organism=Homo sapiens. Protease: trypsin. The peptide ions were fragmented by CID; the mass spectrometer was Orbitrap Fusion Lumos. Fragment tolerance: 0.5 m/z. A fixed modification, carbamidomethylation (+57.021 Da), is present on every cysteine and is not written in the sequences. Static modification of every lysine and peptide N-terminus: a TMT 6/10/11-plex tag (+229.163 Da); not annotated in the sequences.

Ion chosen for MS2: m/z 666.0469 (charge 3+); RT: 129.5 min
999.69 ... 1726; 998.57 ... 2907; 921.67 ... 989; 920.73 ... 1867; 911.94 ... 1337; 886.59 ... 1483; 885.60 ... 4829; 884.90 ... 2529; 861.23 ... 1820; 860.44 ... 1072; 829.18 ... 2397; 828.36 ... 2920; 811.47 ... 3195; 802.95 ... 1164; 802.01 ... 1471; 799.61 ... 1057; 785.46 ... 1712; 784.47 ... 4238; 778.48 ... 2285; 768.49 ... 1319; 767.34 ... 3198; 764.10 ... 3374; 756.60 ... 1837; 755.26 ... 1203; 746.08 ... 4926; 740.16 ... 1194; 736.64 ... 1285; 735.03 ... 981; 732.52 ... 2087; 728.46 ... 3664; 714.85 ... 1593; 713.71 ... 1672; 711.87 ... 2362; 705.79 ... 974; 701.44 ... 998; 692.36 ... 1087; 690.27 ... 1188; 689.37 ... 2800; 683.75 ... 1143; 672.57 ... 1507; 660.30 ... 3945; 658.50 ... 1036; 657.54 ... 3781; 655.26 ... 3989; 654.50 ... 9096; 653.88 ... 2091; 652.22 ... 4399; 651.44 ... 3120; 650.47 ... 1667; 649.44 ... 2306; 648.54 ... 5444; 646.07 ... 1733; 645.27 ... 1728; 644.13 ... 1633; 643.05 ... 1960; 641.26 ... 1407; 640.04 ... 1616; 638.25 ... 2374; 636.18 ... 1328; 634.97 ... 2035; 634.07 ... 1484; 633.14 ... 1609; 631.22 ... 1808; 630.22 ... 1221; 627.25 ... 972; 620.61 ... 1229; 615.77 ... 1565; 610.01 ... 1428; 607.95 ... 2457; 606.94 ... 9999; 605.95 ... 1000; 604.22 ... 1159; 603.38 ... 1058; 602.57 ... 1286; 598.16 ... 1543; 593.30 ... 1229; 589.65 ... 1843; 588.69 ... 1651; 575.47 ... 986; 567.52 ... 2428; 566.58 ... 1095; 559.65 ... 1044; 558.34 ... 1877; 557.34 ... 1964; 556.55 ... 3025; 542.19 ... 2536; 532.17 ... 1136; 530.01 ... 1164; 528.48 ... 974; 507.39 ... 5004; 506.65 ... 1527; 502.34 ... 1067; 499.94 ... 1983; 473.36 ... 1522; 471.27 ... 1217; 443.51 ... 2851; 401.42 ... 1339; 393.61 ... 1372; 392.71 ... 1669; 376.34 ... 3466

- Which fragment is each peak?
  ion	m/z
y_6	784.47
y_10^2	605.95
y_11^2	654.50
b_4	689.37
b_9^2	606.94
y_8^2 or b_7^2	499.94
y_9^2 or b_8^2	556.55
b_6 or y_7	885.60
y_8 or b_7	998.57
p-18^3	660.30
b_4 M+1	690.27
y_6 M+1	785.46

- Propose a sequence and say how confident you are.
  1. ISQMPVILTPLHFDR (fairly high, 95%)

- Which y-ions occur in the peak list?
  y6, y10 and y11.

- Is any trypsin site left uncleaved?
  None were missed.

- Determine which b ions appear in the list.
  b4 and b9.